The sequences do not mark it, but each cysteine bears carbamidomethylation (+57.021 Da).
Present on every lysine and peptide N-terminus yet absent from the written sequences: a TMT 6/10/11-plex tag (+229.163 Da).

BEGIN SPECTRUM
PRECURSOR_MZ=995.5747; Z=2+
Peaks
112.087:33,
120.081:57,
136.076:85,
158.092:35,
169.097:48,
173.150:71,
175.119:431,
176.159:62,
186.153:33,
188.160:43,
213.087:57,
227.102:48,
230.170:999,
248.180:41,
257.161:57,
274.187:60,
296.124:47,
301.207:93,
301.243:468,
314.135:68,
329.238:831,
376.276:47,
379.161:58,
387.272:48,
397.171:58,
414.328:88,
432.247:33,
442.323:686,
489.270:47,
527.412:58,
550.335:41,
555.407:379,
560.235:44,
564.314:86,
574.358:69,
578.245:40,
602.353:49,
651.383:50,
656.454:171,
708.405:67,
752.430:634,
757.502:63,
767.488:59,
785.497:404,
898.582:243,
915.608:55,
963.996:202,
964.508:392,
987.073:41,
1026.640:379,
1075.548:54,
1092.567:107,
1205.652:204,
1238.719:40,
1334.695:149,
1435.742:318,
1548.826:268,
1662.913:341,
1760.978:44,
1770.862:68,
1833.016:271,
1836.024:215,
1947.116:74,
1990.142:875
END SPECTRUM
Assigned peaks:
  112.087 imm. R-17
  136.076 imm. Y
  158.092 y1-17
  175.119 y1
  213.087 PD internal
  230.170 tag ion
  257.161 y2-17
  274.187 y2
  296.124 PDT-18 internal
  301.243 a1
  314.135 PDT internal
  329.238 b1
  387.272 y3
  414.328 a2
  442.323 b2
  527.412 a3
  550.335 y4
  555.407 b3
  578.245 PDTTY internal
  651.383 y5
  656.454 b4
  752.430 y6
  757.502 a5
  767.488 b5-18
  785.497 b5
  898.582 b6
  964.508 y8
  1026.640 b7
  1075.548 y9-17
  1092.567 y9
  1205.652 y10
  1238.719 b9
  1334.695 y11
  1435.742 y12
  1548.826 y13
  1990.142 precursor
Leading candidate: VLLTELQPDTTYIVR, probability 0.99
Molecular formula: C88[13C]4H153N20[15N]O27 | Monoisotopic mass: 1989.1349 Da | Matched intensity: 79% | Taxon: Homo sapiens | Measured neutral mass: 1989.135 Da | Order taken from the database: P8-D9

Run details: The biological source of the sample is Homo sapiens. Sample details: material: esophageal biopsy; multiplexed: Barrett's esophagus, paired adjacent normal and non-Barrett's control biopsies. The protein sample was treated with trypsin for digestion. Measured on Q Exactive HF-X. Fragment peaks have been charge-reduced to 1+ wherever their charge could be determined.